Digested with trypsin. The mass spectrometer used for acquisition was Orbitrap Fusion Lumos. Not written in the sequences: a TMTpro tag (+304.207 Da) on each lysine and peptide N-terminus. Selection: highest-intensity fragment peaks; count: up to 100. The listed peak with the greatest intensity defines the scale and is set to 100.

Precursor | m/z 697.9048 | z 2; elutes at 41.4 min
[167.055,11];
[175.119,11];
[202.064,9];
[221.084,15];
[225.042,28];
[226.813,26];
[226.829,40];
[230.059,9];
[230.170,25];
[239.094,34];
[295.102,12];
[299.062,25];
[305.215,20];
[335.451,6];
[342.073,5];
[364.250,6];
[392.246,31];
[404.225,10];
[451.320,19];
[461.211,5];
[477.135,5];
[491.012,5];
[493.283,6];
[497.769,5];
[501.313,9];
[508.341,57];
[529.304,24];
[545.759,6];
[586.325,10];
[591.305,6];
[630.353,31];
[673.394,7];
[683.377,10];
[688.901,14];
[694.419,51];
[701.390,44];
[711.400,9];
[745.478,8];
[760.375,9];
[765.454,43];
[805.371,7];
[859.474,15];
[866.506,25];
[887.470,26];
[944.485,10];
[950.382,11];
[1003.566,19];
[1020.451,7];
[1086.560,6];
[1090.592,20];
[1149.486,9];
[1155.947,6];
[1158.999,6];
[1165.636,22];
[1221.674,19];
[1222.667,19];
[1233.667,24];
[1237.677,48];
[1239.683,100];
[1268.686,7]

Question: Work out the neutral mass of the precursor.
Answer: A neutral mass of 1393.795 Da follows from (m/z − 1.00728) × 2.

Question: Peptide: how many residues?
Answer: The peptide has 7 residues.

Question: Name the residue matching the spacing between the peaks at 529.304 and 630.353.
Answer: The spacing of 101.049 matches threonine (T), whose residue mass is 101.048.

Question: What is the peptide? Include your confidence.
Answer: SHTAWGK [99%]

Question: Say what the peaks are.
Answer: intact tag (305.215); a1 (364.250); b1 (392.246); y1 (451.320); y6-H2O 2+ (493.283); a2 (501.313); y2 (508.341); b2 (529.304); b3 (630.353); a4 (673.394); b4-H2O (683.377); prec-H2O 2+ (688.901); y3 (694.419); b4 (701.390); y4 (765.454); a5 (859.474); y5 (866.506); b5 (887.470); b6 (944.485); y6 (1003.566)

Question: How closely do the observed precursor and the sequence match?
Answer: Expected m/z 697.9054; deviation -0.9 ppm.